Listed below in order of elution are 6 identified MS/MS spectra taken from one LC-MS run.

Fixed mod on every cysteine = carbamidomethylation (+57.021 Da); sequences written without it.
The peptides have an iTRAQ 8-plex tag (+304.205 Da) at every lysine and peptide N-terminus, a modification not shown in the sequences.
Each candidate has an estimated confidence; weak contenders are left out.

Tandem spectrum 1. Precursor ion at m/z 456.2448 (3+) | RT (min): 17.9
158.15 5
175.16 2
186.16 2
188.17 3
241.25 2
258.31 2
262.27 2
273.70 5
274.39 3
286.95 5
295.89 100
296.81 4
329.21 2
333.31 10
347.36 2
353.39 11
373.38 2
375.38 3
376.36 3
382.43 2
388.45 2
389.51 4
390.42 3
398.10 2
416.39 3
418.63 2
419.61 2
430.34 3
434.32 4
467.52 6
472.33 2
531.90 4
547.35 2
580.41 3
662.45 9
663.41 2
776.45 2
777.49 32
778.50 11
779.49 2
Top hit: ELDDTRASR - 0.99
Share of listed intensity explained: 71%; Bonds covered: 7 of 8; Source protein: Myosin-9 (Myh9, A0A8J8XU90); Position in protein: 1674-1682
Peak identities: 175.16 (y1), 262.27 (y2), 333.31 (y3), 295.89 (y5²⁺), 353.39 (y6²⁺), 467.52 (y8²⁺), 434.32 (b1), 547.35 (b2), 662.45 (b3), 777.49 (b4), 663.41 (b3 M+1), 778.50 (b4 M+1)

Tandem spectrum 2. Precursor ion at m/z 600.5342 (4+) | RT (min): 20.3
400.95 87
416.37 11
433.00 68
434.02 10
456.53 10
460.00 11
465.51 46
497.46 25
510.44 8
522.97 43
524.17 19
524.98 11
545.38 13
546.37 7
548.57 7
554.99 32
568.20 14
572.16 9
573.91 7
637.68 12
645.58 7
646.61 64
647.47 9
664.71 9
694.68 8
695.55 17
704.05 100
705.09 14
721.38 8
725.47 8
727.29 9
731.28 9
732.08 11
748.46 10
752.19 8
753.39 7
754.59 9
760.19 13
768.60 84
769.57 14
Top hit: QRNTNEEDDEVREAM[Oxidation]SR - 0.90
Share of listed intensity explained: 44%; Bonds covered: 4 of 16; Source protein: Double-strand break repair protein MRE11 (Mre11, Q9JIM0); Position in protein: 510-526
Peak identities: 497.46 (y8²⁺), 554.99 (y9²⁺), 460.00 (b5²⁺), 646.61 (b8²⁺), 704.05 (b9²⁺), 768.60 (b10²⁺), 433.00 (y7²⁺ or b1)

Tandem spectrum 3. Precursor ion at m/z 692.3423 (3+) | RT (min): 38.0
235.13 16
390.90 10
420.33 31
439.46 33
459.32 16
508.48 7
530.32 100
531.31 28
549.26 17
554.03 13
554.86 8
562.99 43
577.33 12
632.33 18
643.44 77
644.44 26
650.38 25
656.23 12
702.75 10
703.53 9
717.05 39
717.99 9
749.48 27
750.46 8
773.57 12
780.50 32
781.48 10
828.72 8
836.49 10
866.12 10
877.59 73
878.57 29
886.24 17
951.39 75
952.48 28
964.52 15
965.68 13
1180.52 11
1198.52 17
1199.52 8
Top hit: DETVSDCSPHIANIGR - 0.99
Share of listed intensity explained: 82%; Bonds covered: 13 of 15; Source protein: F-actin-capping protein subunit beta (Capzb, Q5XI32); Position in protein: 200-215
Peak identities: 459.32 (y4), 530.32 (y5), 643.44 (y6), 780.50 (y7), 390.90 (y7²⁺), 877.59 (y8), 439.46 (y8²⁺), 964.52 (y9), 562.99 (y10²⁺), 828.72 (y15²⁺), 420.33 (b1), 549.26 (b2), 650.38 (b3), 749.48 (b4), 836.49 (b5), 1198.52 (b8), 717.05 (b10²⁺), 773.57 (b11²⁺), 866.12 (b13²⁺), 554.03 (y10-H2O²⁺), 632.33 (b3-H2O), 1180.52 (b8-H2O), 951.39 (b15²⁺ or b6), 644.44 (y6 M+1), 750.46 (b4 M+1), 781.48 (y7 M+1), 878.57 (y8 M+1), 1199.52 (b8 M+1)

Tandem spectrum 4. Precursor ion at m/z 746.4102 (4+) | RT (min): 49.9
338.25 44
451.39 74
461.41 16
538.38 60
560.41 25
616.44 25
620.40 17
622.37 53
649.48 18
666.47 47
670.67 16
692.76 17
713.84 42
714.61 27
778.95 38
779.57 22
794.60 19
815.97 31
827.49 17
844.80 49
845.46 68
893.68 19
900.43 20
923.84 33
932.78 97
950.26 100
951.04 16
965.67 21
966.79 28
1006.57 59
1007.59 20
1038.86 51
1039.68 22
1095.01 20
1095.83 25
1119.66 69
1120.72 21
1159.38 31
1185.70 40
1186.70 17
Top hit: GVVDSEDLPLNISREM[Oxidation]LQQSK - 0.90
Share of listed intensity explained: 54%; Bonds covered: 13 of 20
Peak identities: 451.39 (y1), 538.38 (y2), 666.47 (y3), 794.60 (y4), 670.67 (y8²⁺), 827.49 (y11²⁺), 932.78 (y13²⁺), 622.37 (y13³⁺), 461.41 (b2), 560.41 (b3), 1006.57 (b7), 1119.66 (b8), 778.95 (b12²⁺), 900.43 (b14²⁺), 1038.86 (b16²⁺), 1095.01 (b17²⁺), 1159.38 (b18²⁺), 649.48 (y3-NH3), 1007.59 (b7 M+1), 1120.72 (b8 M+1)

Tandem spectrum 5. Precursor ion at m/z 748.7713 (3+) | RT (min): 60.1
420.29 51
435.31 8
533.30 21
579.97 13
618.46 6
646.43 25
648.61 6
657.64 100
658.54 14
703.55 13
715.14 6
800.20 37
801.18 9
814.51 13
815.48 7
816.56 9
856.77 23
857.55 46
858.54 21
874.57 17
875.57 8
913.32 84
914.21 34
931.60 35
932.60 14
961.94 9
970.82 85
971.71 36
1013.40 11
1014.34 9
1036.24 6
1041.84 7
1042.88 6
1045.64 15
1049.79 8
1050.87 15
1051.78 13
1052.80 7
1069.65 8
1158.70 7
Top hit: DLIGIDNLVIPGREFIR - 0.99
Share of listed intensity explained: 66%; Bonds covered: 10 of 16; Source protein: FERM, ARHGEF and pleckstrin domain-containing protein 1 (Farp1, F1LYQ8); Position in protein: 750-766
Peak identities: 435.31 (y3), 874.57 (y7), 657.64 (y11²⁺), 715.14 (y12²⁺), 800.20 (y14²⁺), 856.77 (y15²⁺), 913.32 (y16²⁺), 420.29 (b1), 533.30 (b2), 646.43 (b3), 703.55 (b4), 816.56 (b5), 931.60 (b6), 1045.64 (b7), 1158.70 (b8), 579.97 (b8²⁺), 857.55 (y7-NH3), 1069.65 (y9-NH3), 648.61 (y11-H2O²⁺), 618.46 (a3), 858.54 (y7-NH3 M+1), 875.57 (y7 M+1), 932.60 (b6 M+1)

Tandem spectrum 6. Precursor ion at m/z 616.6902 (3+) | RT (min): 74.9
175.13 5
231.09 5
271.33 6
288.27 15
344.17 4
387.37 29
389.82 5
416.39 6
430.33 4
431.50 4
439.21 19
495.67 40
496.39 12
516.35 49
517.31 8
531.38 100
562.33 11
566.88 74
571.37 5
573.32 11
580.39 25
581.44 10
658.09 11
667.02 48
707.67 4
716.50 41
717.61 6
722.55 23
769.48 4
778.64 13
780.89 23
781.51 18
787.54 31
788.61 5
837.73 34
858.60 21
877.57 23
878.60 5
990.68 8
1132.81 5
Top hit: EICAVLAAVTEVIR - 0.99
Share of listed intensity explained: 78%; Bonds covered: 10 of 13; Source protein: Ribosomal RNA processing 12 (Rrp12, M0R3M8); Position in protein: 123-136
Peak identities: 175.13 (y1), 288.27 (y2), 387.37 (y3), 516.35 (y4), 716.50 (y6), 787.54 (y7), 858.60 (y8), 571.37 (y11²⁺), 778.64 (b4), 389.82 (b4²⁺), 877.57 (b5), 990.68 (b6), 531.38 (b7²⁺), 1132.81 (b8), 566.88 (b8²⁺), 667.02 (b10²⁺), 780.89 (b12²⁺), 837.73 (b13²⁺), 271.33 (y2-NH3), 769.48 (y7-H2O), 658.09 (b10-H2O²⁺), 722.55 (b11-H2O²⁺), 517.31 (y4 M+1), 717.61 (y6 M+1), 788.61 (y7 M+1), 878.60 (b5 M+1)

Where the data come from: The material is from Rattus rattus. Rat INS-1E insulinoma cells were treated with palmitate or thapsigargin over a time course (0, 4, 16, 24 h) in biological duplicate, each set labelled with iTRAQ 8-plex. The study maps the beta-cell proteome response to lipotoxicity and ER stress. Experimental condition: material: INS-1E insulinoma cells; strain: INS-1E. Proteins were proteolysed with trypsin. Instrument used: LTQ Orbitrap Velos. Fragmentation used: CID. Fragments were measured at unit resolution, so match them within 0.5 m/z.